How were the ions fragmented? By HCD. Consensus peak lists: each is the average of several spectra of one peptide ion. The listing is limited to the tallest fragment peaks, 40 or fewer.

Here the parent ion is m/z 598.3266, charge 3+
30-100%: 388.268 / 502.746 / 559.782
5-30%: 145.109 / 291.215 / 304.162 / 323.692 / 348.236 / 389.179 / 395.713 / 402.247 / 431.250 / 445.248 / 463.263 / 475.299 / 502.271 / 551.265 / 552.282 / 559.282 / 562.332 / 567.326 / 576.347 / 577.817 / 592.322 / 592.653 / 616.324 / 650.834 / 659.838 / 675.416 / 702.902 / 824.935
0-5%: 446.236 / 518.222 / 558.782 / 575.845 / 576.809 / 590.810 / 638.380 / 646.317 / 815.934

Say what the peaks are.
291.22 = y1 | 388.27 = y2 | 475.30 = y3 | 562.33 = y4 | 675.42 = y5 | 638.38 = y9++ | 702.90 = y10++ | 389.18 = b2 | 518.22 = b3 | 395.71 = b4++ | 445.25 = b5++ | 502.27 = b6++ | 559.78 = b7++ | 616.32 = b8++ | 659.84 = b9++ | 551.27 = b7-NH3++ | 650.83 = b9-H2O++ | 592.32 = precursor-H2O+++ | 592.65 = precursor-NH3+++ | 402.25 = int(EK(+144.10)) | 145.11 = cleaved tag

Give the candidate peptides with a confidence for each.
(+144.10)-EDEK(+144.10)VNDLSSPK(+144.10) (very high)

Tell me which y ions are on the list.
y1, y2, y3, y4, y5, y9 and y10.

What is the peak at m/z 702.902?
The peak at m/z 702.902 is assigned to y10++, which represents the last 10 residues (EKVNDLSSPK), charge 2+.

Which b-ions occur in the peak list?
b2, b3, b4, b5, b6, b7, b8 and b9.